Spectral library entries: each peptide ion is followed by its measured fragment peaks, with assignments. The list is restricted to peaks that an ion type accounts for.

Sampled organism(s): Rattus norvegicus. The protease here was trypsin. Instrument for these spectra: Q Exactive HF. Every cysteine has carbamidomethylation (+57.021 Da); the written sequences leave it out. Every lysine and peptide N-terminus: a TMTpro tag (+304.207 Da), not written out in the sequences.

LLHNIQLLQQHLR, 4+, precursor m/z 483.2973
110.07 100 imm. H
175.12 22 y1
200.14 13 internal NI-28
213.13 6 y3^2
214.16 5 internal IQ-28
228.13 6 internal NI
242.15 10 internal IQ
251.15 6 internal LH
252.11 5 internal HN
288.20 16 y2
305.21 9 tag ion
332.68 5 y5-17^2
355.24 4 internal IQL
356.19 5 internal NIQ
390.30 7 a1
408.24 5 y3-17
418.30 40 b1
425.26 23 y3
531.38 62 b2
535.31 7 y4-18
536.29 9 y4-17
553.32 32 y4
640.45 5 a3
664.35 24 y5-17
668.44 41 b3
681.38 44 y5
754.49 5 a4
777.44 6 y6-17
782.49 89 b4
794.46 33 y6
867.57 17 a5
890.52 5 y7-17
895.57 55 b5
907.55 19 y7
995.63 11 a6
1006.60 12 b6-17
1018.58 10 y8-17
1023.63 67 b6
1035.61 13 y8
1119.69 5 b7-17
1136.71 20 b7
1399.79 4 y11
Estimated confidence: very strong

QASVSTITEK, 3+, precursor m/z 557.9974
305.21 32 tag ion
433.27 22 b1
451.32 100 y1
504.31 26 b2
562.35 11 y2-18
573.33 56 b3-18
580.36 41 y2
591.34 75 b3
662.42 6 a4
672.40 18 b4-18
681.41 89 y3
690.41 45 b4
759.43 41 b5-18
777.44 26 b5
794.50 9 y4
860.48 54 b6-18
878.49 20 b6
Estimated confidence: very strong

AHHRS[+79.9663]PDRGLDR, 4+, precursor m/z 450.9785
110.07 97 imm. H
112.09 26 imm. R-17
157.11 7 y1-18
158.09 9 y1-17
175.12 100 y1
348.26 12 a1
376.25 38 b1
442.24 8 y4-18
460.25 26 y4
485.31 13 a2
513.31 35 b2
544.29 8 b7-98^2
616.35 63 y5
654.32 12 internal PDRGLD
714.35 13 y6-17
811.40 15 y7-17
828.43 85 y7
875.49 40 b5-98
897.45 17 y8-98
900.95 14 precursor^2
1327.67 10 y11-98
1511.75 13 b10
Estimated confidence: very strong